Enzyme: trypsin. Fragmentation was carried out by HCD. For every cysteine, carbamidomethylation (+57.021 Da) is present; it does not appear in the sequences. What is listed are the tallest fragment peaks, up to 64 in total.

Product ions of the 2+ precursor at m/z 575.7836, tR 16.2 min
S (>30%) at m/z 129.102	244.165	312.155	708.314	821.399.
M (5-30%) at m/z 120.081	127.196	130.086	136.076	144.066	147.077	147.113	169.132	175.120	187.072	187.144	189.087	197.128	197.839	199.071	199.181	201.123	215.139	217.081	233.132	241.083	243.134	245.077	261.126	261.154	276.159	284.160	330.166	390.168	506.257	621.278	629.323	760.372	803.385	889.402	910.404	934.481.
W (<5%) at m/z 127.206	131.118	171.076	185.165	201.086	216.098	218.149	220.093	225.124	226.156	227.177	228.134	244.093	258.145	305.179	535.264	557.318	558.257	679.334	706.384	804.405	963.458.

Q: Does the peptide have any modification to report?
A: No modification to report.

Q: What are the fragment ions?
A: 129.102 y1-H2O+, 130.086 y1-NH3+, 147.113 y1+, 187.144 internal TI-CO, 189.087 a2+, 197.128 internal TI-H2O, 199.071 b2-H2O+, 199.181 internal IL-CO, 201.123 y2-NH3+, 215.139 internal TI, 217.081 b2+, 218.149 y2+, 227.177 internal IL, 305.179 y3+, 312.155 b3-H2O+, 330.166 b3+, 506.257 y5+, 621.278 y6+, 708.314 y7+, 803.385 y8-H2O+, 821.399 y8+, 934.481 y9+

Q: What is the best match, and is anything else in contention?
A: DTILSDNSSAK (confidence 0.99)